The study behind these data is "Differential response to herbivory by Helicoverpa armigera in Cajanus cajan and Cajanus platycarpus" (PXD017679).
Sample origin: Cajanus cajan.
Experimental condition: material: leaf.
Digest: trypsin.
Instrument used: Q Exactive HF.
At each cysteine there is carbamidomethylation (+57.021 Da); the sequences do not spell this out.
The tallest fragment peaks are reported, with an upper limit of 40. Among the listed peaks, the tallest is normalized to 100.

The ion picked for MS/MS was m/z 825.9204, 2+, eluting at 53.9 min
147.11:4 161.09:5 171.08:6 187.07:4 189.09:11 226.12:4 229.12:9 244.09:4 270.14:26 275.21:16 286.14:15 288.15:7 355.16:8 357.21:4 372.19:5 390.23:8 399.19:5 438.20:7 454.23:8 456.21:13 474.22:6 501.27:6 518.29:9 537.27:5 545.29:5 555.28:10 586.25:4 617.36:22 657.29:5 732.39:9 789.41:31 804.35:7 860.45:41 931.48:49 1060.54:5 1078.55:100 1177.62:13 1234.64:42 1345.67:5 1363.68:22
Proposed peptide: TSVEGVFAAGDVQDKK
Confidence in the match: confident
Formula: C71H115N19O26 | Calculated monoisotopic mass: 1649.8261 Da | Precursor mass error: +0.1 ppm | Intensity explained: 90% | Observed mass: 1649.826 Da | Residues the ladder does not order: T1-S2
Ion assignments:
147.11 y1+
161.09 a2+
171.08 b2-H2O+
187.07 internal EG
189.09 b2+
229.12 internal VE
244.09 internal QD
270.14 b3-H2O+
275.21 y2+
286.14 internal VEG
288.15 b3+
372.19 internal QDK
390.23 y3+
399.19 b4-H2O+
456.21 b5-H2O+
474.22 b5+
501.27 y4-NH3+
518.29 y4+
555.28 b6-H2O+
617.36 y5+
732.39 y6+
789.41 y7+
860.45 y8+
931.48 y9+
1060.54 y10-H2O+
1078.55 y10+
1177.62 y11+
1234.64 y12+
1345.67 y13-H2O+
1363.68 y13+